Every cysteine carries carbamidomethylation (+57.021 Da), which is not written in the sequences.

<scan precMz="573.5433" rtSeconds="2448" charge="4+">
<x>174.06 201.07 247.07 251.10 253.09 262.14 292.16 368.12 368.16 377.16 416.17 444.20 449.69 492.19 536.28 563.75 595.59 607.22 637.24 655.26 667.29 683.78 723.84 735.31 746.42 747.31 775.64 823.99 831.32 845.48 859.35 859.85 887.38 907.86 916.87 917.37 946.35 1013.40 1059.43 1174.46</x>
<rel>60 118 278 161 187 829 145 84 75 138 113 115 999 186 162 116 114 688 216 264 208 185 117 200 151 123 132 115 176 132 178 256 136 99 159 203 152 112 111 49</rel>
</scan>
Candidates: {"DHGLLPIVIGDATGAAHPDHER": 0.60, "another sequence or form": 0.40}
Peak annotations:
- 667.29: y13++
- 723.84: y14++
- 253.09: b2
- 536.28: b5
- 746.42: b7
- 845.48: b8

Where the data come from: The sample was sourced from Mycolicibacterium smegmatis. FLAG pull-downs were used to find interaction partners of the essential transcription factor CarD and of ApeB in Mycobacterium smegmatis. Eluates from CarD-FLAG, ApeB-FLAG and untagged wild-type strains were analysed at exponential and stationary growth phase, one run each. Proteins were digested with trypsin. Instrument: Orbitrap Fusion Lumos (fragmentation by HCD).